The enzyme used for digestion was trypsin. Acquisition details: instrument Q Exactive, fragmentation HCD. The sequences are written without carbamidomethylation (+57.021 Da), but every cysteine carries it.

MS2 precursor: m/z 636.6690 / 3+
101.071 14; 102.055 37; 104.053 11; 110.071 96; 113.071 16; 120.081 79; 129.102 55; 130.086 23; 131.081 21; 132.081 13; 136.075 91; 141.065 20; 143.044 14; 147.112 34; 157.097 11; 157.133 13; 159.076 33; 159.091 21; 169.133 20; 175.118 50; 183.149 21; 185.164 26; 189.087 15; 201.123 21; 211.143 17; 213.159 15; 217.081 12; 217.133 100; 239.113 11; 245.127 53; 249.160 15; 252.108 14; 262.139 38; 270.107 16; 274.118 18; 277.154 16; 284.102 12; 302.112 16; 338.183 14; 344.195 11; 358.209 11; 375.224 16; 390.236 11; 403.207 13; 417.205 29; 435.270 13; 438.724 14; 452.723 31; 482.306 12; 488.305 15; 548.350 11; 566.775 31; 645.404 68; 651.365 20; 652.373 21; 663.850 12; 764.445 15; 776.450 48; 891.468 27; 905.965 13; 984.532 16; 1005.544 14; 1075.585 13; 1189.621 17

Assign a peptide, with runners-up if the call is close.
PFVTHHNALDMPLFLR - very strong

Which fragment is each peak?
| m/z | ion |
|---|---|
| 104.053 | imm M |
| 110.071 | imm H |
| 120.081 | imm F |
| 175.118 | y1 |
| 183.149 | PL-CO internal |
| 201.123 | VT internal |
| 211.143 | PL internal |
| 217.133 | a2 |
| 239.113 | TH internal |
| 245.127 | b2 |
| 252.108 | HN internal |
| 344.195 | b3 |
| 358.209 | PLF internal |
| 417.205 | b7^2 |
| 435.270 | y3 |
| 452.723 | b8^2 |
| 548.350 | y4 |
| 566.775 | b10^2 |
| 645.404 | y5 |
| 663.850 | y11^2 |
| 776.450 | y6 |
| 891.468 | y7 |
| 905.965 | y15^2 |
| 1075.585 | y9 |
| 1189.621 | y10 |